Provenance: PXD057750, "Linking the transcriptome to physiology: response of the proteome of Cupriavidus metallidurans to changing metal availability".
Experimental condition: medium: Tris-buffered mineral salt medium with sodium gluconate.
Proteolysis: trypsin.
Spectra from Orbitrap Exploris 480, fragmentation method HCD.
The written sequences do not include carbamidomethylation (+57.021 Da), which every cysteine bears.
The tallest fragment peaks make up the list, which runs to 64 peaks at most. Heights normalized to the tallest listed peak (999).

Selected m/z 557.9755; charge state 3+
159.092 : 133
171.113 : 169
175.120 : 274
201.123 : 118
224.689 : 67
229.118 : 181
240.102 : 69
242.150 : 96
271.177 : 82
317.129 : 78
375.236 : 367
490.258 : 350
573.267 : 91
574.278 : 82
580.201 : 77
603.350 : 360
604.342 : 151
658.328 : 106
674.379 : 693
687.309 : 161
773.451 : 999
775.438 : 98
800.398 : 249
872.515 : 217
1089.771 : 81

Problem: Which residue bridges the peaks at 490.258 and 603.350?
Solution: Subtraction gives 113.092, which matches the residue mass of leucine or isoleucine (L/I) (113.084).

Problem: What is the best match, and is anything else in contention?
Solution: AAVEMANLVVALDSLR (99%)

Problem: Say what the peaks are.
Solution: 171.113 (int(AV)); 175.120 (y1); 201.123 (int(SL)); 229.118 (int(VE)); 242.150 (b3); 271.177 (y2-NH3); 317.129 (int(MAN)); 375.236 (y3); 490.258 (y4); 573.267 (b6); 603.350 (y5); 674.379 (y6); 687.309 (b7); 773.451 (y7); 800.398 (b8); 872.515 (y8)